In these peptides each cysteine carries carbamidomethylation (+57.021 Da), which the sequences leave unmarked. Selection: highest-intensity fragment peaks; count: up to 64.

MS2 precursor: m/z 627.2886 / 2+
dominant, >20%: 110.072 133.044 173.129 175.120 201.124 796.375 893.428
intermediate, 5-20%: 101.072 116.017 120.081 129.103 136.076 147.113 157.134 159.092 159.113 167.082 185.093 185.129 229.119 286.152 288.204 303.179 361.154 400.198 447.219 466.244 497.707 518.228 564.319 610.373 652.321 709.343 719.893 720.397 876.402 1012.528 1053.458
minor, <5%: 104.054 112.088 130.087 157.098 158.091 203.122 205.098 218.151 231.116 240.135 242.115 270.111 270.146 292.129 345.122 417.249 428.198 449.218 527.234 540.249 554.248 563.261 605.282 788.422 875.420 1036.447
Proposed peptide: SLCPSGWYQR
Certainty: 99%
PTMs: only the fixed ones; Chemical formula: C55H80N16O16S; Monoisotopic mass: 1252.5659 Da; Precursor mass error: -2.6 ppm; Matched intensity: 69%; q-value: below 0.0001; Protein: Cytochrome c oxidase subunit 12, mitochondrial (cox-13, Q1K8U2); Position in protein: 60-69
Peak annotations: 101.07 imm(Q) | 112.09 imm(R-NH3) | 133.04 imm(C(cam)) | 136.08 imm(Y) | 157.10 internal PS-CO | 158.09 y1-NH3 | 159.09 imm(W) | 167.08 internal PS-H2O | 173.13 a2 | 175.12 y1 | 185.09 internal PS | 201.12 b2 | 242.12 internal PSG | 286.15 y2-NH3 | 292.13 internal YQ | 303.18 y2 | 345.12 internal CPS | 361.15 b3 | 447.22 y7 2+ | 449.22 y3-NH3 | 466.24 y3 | 518.23 y8-H2O 2+ | 527.23 y8 2+ | 652.32 y4 | 709.34 y5 | 796.38 y6 | 875.42 y7-H2O | 876.40 y7-NH3 | 893.43 y7 | 1053.46 y8

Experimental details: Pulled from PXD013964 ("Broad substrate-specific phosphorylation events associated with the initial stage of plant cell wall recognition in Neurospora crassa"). Species sampled: Neurospora crassa. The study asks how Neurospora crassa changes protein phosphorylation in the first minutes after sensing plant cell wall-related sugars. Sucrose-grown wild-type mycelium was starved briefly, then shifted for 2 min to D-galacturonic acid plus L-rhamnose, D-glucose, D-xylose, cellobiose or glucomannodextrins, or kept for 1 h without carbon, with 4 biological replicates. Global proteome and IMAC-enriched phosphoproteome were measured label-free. Sample details: strain: FGSC 2489; genotype: wild type; medium: Vogel's salts, pre-grown on 2% sucrose; treatment: D-xylose; dose: 2 mM; time: 2 minute. Protein digestion was performed with trypsin. Mass spectrometer: Q Exactive.